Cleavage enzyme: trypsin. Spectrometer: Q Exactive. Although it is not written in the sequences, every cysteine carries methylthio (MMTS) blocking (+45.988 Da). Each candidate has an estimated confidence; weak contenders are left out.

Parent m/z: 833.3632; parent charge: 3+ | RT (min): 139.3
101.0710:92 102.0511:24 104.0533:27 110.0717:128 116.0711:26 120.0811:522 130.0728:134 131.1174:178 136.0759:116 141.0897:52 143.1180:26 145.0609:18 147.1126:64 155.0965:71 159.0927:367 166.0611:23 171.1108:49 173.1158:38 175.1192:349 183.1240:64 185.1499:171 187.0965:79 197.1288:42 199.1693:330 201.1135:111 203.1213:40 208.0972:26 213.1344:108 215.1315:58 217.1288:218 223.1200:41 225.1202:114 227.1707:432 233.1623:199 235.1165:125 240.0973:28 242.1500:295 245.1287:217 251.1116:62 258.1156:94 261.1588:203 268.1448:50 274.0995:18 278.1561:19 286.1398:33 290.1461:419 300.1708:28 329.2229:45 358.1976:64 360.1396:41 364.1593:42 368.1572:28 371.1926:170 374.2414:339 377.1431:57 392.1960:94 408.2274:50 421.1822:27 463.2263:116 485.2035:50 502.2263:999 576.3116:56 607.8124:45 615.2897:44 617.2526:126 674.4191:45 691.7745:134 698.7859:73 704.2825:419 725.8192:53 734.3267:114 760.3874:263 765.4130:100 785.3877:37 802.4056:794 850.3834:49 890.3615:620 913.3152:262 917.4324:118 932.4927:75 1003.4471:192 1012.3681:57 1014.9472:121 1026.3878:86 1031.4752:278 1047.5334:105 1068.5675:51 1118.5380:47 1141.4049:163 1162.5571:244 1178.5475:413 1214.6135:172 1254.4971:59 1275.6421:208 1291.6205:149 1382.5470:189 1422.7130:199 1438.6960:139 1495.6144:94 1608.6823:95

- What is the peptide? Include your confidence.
  1) LQEVPHEGPMCDLLWSDPDDR | 99%

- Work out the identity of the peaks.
  101.07: imm Q
104.05: imm M
110.07: imm H
159.09: imm W
175.12: y1
225.12: b2-NH3
242.15: b2
290.15: y2
364.16: int PHE
371.19: b3
421.18: int PHEG
463.23: int EVPH
485.20: y4-NH3
502.23: y4
617.25: y5
691.77: b12(2+)
704.28: y6
890.36: y7
1003.45: y8
1118.54: b10
1382.55: b12
Further peaks fit a co-eluting peptide: FPFLDDEETIATLR/2 at m/z 833.92, with b2 245.13, b3 392.20, y6 674.42, y9 1047.53, y10 1162.56, y11 1275.64, y12 1422.71